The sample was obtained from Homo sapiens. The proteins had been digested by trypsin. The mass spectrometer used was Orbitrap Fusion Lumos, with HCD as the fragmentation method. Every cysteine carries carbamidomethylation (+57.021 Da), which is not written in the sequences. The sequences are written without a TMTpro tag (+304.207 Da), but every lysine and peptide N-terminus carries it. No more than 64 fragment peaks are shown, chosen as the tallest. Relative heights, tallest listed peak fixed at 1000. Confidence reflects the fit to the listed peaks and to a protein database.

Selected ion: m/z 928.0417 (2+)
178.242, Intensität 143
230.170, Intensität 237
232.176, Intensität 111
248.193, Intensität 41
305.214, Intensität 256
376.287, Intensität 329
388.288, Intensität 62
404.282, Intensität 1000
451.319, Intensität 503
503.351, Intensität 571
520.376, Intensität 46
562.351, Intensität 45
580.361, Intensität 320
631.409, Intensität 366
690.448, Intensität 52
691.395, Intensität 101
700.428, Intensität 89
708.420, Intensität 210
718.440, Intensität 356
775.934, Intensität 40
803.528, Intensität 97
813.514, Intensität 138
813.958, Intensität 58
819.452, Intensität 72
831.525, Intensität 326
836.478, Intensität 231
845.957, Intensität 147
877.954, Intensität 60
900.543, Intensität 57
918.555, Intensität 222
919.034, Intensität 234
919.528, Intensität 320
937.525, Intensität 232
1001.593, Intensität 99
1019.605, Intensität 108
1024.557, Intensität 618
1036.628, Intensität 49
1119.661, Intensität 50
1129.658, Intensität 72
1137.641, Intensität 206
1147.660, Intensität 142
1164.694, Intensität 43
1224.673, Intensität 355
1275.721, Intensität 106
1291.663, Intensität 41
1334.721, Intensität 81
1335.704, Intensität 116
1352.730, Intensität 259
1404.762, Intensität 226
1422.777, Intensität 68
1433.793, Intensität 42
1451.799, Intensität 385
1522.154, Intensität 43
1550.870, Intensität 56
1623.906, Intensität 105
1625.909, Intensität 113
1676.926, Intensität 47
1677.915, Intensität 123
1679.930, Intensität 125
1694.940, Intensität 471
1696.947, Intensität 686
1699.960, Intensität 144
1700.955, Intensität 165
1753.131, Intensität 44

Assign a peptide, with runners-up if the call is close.
VVQSISTQQEK
Assignment confidence: high, 99%
Competing matches: n/a

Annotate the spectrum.
b1 at 404.282; y6 at 1024.557; b2 at 503.351; y1 at 451.319; y10 at 1451.799; b3 at 631.409; b4 at 718.440; y8 at 1224.673; a1 at 376.287; b5 at 831.525; y2 at 580.361; precursor-NH3++ at 919.528; y9 at 1352.730; cleaved tag at 305.214; precursor-H2O++ at 919.034; y5 at 937.525; y4 at 836.478; b10 at 1404.762; b6 at 918.555; y3 at 708.420; y7 at 1137.641; b8 at 1147.660; b5-H2O at 813.514; y9-NH3 at 1335.704; b7 at 1019.605; b9 at 1275.721; y3-NH3 at 691.395; b7-H2O at 1001.593; a5 at 803.528; b4-H2O at 700.428; y9-H2O at 1334.721; b8-H2O at 1129.658; y4-NH3 at 819.452; b6-H2O at 900.543; a4 at 690.448; a8 at 1119.661; y2-H2O at 562.351; y10-H2O at 1433.793

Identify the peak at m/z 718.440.
The annotation at m/z 718.440 is b4, which stands for the first 4 residues (VVQS), charge 1+.